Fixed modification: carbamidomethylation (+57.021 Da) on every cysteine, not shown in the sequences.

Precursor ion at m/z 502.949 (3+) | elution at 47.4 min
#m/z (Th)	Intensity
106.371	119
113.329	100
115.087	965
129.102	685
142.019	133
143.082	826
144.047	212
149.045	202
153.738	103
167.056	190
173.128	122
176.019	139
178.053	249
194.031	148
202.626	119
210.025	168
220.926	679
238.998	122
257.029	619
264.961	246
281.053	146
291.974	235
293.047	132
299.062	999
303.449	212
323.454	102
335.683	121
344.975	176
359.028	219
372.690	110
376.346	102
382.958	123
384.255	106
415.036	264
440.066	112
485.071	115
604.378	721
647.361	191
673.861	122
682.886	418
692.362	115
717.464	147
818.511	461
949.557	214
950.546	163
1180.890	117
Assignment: AAATDKMTLTSLRK
Estimated confidence: fairly confident
Modifications: none; Molecular formula: C63H115N19O21S; Bonds covered: 6 of 13; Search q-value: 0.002; Protein's organism: Drosophila virilis; Measured neutral mass: 1505.825 Da
Fragment ions:
115.087: a2+
143.082: b2+
604.378: y5+
129.102: y1-H2O+
818.511: y7+
682.886: y12++
949.557: y8+
647.361: y11++
717.464: y6+

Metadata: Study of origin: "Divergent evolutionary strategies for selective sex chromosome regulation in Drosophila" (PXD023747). The sample comes from Drosophila virilis. Sample details: treatment: FLAG-only control pull-down; extract: anti-FLAG affinity purification, on-bead tryptic digest. Proteins were cut into peptides with trypsin. The measurements used Q Exactive HF as the mass spectrometer and HCD for fragmentation.